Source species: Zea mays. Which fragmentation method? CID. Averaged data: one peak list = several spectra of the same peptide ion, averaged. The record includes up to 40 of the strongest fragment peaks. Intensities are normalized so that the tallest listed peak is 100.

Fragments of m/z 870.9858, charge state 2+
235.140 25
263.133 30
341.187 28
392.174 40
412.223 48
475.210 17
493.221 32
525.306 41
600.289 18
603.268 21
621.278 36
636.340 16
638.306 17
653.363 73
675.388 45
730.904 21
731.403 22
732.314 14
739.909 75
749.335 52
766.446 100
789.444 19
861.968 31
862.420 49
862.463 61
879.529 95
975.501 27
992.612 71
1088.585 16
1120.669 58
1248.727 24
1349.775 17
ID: YVETQQLLLQIAGHK
ID confidence: 0.99
Modified residues: none
Formula: C79H129N21O23
Theoretical neutral mass: 1739.9570 Da
Bonds covered: 12 of 14
Species: Zea mays
Labelled peaks: 341.187 y3 | 412.223 y4 | 525.306 y5 | 653.363 y6 | 766.446 y7 | 879.529 y8 | 992.612 y9 | 1120.669 y10 | 1248.727 y11 | 1349.775 y12 | 675.388 y12 2+ | 739.909 y13 2+ | 789.444 y14 2+ | 263.133 b2 | 392.174 b3 | 493.221 b4 | 621.278 b5 | 749.335 b6 | 862.420 b7 | 975.501 b8 | 1088.585 b9 | 636.340 y6-NH3 | 730.904 y13-H2O 2+ | 475.210 b4-H2O | 603.268 b5-H2O | 732.314 b6-NH3 | 235.140 a2 | 861.968 prec-H2O 2+ | 862.463 prec-NH3 2+ | 731.403 y13-H2O 2+ M+1